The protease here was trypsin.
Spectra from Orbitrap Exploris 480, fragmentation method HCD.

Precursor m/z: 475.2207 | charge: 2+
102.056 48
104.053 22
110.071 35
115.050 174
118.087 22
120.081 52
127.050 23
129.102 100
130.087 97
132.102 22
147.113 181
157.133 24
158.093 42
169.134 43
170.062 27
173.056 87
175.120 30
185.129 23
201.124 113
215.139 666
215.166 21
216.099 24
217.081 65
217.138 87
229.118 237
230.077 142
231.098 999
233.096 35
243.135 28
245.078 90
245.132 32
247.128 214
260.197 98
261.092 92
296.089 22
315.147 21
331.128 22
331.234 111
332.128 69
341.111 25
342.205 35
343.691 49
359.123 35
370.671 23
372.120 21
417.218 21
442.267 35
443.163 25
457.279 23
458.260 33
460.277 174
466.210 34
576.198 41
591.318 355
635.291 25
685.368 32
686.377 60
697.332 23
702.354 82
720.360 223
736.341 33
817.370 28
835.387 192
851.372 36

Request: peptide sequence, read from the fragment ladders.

A precursor at m/z 475.2207 with charge 2+ means a neutral mass of 948.427 Da.

y ladder, read from the C-terminal end, beginning with water plus a proton (19.018):
y1 147.113: +128.095 = K
y2 260.197: +113.084 = L/I
y3 331.234: +71.037 = A
y4 460.277: +129.043 = E
y5 591.318: +131.041 = M
y6 720.360: +129.042 = E
y7 835.387: +115.027 = D
Beyond the last y ion, up to the whole peptide (MH+): 114.05 = tentatively N, or G + G

b fragments, read from the N-terminus, starting with one proton (1.007):
b? 115.050: +114.043 = tentatively N, or G + G
b? 230.077: +115.027 = D
b? 359.123: +129.046 = E

Reading, N- to C-terminus: <gap 114.043>DEMEALK (unresolved stretches are given as masses). L = Leu or Ile.

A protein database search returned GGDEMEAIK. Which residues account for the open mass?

114.043 = GG (calculated 114.043)
Total: 948.422 Da calculated, 948.427 Da from the precursor.

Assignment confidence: firm, 99%
Marked peaks:
m/z 147.113: y1
m/z 260.197: y2
m/z 331.234: y3
m/z 460.277: y4
m/z 591.318: y5
m/z 720.360: y6
m/z 835.387: y7
m/z 115.050: b2
m/z 230.077: b3
m/z 359.123: b4
m/z 129.102: y1-H2O
m/z 130.087: y1-NH3
m/z 442.267: y4-H2O
m/z 702.354: y6-H2O
m/z 817.370: y7-H2O
m/z 341.111: b4-H2O
m/z 331.128: a4
m/z 466.210: precursor-H2O 2+
m/z 332.128: internal-MEA
m/z 102.056: immonium E
m/z 104.053: immonium M